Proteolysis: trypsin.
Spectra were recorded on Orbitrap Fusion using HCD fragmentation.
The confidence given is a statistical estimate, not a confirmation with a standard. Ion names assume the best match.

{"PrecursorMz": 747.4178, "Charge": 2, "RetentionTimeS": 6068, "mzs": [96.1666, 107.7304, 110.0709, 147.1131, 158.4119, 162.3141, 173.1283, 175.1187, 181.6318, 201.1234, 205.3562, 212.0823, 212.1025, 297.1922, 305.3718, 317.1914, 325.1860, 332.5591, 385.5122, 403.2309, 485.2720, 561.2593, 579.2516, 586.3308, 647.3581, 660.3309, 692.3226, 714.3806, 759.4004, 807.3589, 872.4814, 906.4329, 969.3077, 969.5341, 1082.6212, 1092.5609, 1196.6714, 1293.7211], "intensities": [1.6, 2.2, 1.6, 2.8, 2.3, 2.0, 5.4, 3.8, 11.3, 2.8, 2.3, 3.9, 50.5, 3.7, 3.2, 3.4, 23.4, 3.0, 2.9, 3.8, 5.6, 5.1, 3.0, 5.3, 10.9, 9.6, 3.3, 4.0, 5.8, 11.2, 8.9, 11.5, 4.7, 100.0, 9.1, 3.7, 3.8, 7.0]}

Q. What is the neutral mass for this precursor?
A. In daltons, 1492.821, from (m/z − 1.00728) × 2.

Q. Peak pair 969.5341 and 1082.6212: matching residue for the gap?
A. They sit 113.0871 apart, and that matches leucine or isoleucine (L/I) (residue mass 113.0841).

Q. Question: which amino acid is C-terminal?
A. Arginine, i.e. R.

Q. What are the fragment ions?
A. 173.1283 = a2; 175.1187 = y1; 201.1234 = b2; 212.1025 = int PN; 317.1914 = y3; 325.1860 = int LPN; 485.2720 = y9^2; 561.2593 = y5; 647.3581 = y12^2; 660.3309 = y6; 759.4004 = y7; 872.4814 = y8; 969.5341 = y9; 1082.6212 = y10; 1196.6714 = y11; 1293.7211 = y12

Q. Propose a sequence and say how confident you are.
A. {"SLPNLPLVVEDAAR": 0.99}

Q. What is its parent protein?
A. Aspartate--tRNA ligase 1, cytoplasmic (At4g26870, Q8H104), residues 174 to 187 (not unique: other genes encoding it, 2).